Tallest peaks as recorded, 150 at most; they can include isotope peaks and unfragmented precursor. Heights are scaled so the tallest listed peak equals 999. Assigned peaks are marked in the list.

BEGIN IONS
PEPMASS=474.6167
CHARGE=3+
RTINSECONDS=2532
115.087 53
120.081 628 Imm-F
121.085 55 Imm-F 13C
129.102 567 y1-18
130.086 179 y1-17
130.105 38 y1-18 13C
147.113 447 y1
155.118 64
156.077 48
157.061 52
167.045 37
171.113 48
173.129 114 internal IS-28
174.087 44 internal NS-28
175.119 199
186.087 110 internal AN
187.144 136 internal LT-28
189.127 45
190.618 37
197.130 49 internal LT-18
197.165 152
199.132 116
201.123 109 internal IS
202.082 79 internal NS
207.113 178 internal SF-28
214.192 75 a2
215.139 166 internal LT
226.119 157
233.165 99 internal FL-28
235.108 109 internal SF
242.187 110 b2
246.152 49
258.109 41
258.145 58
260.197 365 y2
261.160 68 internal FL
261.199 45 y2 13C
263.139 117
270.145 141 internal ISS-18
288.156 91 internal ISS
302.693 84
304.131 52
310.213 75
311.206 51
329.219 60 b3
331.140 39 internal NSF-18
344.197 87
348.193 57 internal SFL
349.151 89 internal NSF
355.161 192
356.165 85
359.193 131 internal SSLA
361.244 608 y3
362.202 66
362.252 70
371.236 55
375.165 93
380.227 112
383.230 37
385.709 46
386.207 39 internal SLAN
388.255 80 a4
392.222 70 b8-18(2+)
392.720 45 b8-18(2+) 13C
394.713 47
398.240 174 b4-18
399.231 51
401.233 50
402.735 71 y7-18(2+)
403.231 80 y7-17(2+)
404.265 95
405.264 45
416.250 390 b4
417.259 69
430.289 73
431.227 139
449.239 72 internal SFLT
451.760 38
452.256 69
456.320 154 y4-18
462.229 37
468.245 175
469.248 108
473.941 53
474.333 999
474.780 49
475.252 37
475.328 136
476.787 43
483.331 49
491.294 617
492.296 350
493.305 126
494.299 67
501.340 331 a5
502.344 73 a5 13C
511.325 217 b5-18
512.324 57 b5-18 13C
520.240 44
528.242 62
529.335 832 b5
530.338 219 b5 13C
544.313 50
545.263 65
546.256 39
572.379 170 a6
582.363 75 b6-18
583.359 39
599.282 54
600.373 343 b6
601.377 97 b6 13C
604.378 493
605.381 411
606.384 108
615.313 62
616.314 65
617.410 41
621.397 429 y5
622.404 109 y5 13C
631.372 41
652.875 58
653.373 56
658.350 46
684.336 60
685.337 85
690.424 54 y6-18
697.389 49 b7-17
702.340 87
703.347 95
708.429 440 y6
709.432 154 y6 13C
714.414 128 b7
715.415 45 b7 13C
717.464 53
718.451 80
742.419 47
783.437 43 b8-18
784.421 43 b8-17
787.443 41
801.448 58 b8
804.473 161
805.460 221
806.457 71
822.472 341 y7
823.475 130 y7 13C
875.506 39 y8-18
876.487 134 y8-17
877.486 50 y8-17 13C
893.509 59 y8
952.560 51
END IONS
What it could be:
* KISSLANSFLTIK	confident
Chemical formula: C65H112N16O19
Monoisotopic mass: 1420.8290 Da
Precursor error: -0.5 ppm
Observed mass: 1420.828 Da
Residues the ladder does not order: K1-I2, F9-L10

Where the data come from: The sample: run type: standard. The spectra were recorded with HCD fragmentation. No biological sample was used; the peptides were synthesised.